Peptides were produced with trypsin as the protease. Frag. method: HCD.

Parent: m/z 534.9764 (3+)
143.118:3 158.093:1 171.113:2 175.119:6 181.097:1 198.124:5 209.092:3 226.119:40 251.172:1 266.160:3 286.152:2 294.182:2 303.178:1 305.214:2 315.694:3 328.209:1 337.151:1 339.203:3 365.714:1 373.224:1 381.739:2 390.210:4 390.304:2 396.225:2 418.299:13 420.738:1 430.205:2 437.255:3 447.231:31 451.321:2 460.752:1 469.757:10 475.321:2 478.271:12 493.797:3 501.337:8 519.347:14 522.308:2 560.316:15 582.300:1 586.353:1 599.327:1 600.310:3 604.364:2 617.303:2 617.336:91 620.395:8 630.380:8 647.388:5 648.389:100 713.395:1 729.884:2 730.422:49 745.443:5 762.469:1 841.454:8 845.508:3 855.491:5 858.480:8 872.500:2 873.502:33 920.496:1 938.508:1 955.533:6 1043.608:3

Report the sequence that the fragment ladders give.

The neutral mass calculated from the precursor m/z 534.9764 and charge 3+ is 1601.907 Da.

The y ladder begins at 19.018 (water plus a proton) and is read from the C-terminus:
y1 175.119: +156.101 = R
y2 303.178: +128.059 = Q
y3 390.210: +87.032 = S
y4 447.231: +57.021 = G
y5 560.316: +113.085 = L/I
y6 617.336: +57.020 = G
y7 730.422: +113.086 = L/I
y8 858.480: +128.058 = Q
y9 955.533: +97.053 = P
Beyond the last y ion, up to the whole peptide (MH+): 647.38 = a stretch that the mass alone does not identify

Beginning at a proton (1.007), read the b ions from the N-terminus:
b1 418.299: +417.292 = L/I with the terminal +304.21
b2 519.347: +101.048 = T
b3 648.389: +129.042 = E
b4 745.443: +97.054 = P
b5 873.502: +128.059 = Q
b7 1043.608: +170.106 = a mass that would fit A + V, or G + L/I

matched_peptide = (tmtpro)-LTEPQLGLGSQR; calculated_mass = 1601.906 Da. These steps cannot tell L from I.

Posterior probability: 0.99
Interpreted peaks: 143.118 is internal LG-CO | 158.093 is y1-NH3 | 171.113 is internal LG | 175.119 is y1 | 198.124 is internal PQ-CO | 226.119 is internal PQ | 286.152 is y2-NH3 | 303.178 is y2 | 305.214 is tag ion | 339.203 is internal PQL | 365.714 is y7++ | 390.210 is y3 | 390.304 is a1 | 396.225 is internal PQLG | 418.299 is b1 | 420.738 is y8-H2O++ | 430.205 is y4-NH3 | 447.231 is y4 | 469.757 is y9-NH3++ | 478.271 is y9++ | 501.337 is b2-H2O | 519.347 is b2 | 560.316 is y5 | 599.327 is y6-H2O | 600.310 is y6-NH3 | 617.336 is y6 | 620.395 is a3 | 630.380 is b3-H2O | 648.389 is b3 | 713.395 is y7-NH3 | 730.422 is y7 | 745.443 is b4 | 841.454 is y8-NH3 | 845.508 is a5 | 855.491 is b5-H2O | 858.480 is y8 | 873.502 is b5 | 938.508 is y9-NH3 | 955.533 is y9 | 1043.608 is b7